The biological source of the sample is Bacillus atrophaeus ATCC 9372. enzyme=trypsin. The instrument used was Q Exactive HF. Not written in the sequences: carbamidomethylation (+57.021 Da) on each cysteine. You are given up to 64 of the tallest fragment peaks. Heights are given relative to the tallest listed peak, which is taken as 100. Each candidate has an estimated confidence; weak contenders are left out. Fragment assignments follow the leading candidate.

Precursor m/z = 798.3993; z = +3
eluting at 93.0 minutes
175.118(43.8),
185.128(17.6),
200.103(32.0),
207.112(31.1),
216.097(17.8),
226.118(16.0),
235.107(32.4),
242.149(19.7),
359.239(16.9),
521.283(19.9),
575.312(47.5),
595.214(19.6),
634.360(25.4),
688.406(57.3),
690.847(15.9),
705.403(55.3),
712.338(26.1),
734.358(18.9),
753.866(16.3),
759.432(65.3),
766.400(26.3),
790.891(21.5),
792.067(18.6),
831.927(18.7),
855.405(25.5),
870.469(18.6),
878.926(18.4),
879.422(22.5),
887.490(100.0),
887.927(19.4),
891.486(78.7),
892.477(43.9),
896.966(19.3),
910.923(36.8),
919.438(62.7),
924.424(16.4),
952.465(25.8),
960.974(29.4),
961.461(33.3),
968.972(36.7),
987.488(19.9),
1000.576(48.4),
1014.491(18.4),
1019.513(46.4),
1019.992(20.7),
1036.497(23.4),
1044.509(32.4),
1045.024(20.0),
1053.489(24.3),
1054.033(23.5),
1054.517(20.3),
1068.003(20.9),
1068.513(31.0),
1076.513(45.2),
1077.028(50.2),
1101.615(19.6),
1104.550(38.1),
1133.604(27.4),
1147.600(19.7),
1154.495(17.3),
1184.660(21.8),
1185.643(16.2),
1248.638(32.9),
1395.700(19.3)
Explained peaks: 175.118 = y1 +R, 924.424 = y7, 1053.489 = y8 +E, 1154.495 = y9 +T, 734.358 = y12++ +ANK, 790.891 = y13++ +L, 855.405 = y14++ +E, 919.438 = y15++ +Q, 968.972 = y16++ +V, 1019.513 = y17++ +T, 1076.513 = y18++ +N, 242.149 = b3 +AGI, 910.923 = y15-NH3++, 1068.003 = y18-NH3++, 1068.513 = y18-NH3++ iso1
Best candidate: AGINTVQELANKTEEDM[+15.9949]MKVR - low, 60% / AGINTVQELANKTEEDMM[+15.9949]KVR - low, 40%
Measured neutral mass: 2392.176 Da
Likely also present: AQM[+15.9949]TM[+15.9949]IQAITDALR (2+, m/z 797.90): 200.103 = b2, 359.239 = y3, 575.312 = y5, 759.432 = y7, 887.490 = y8, 1000.576 = y9, 1395.700 = y12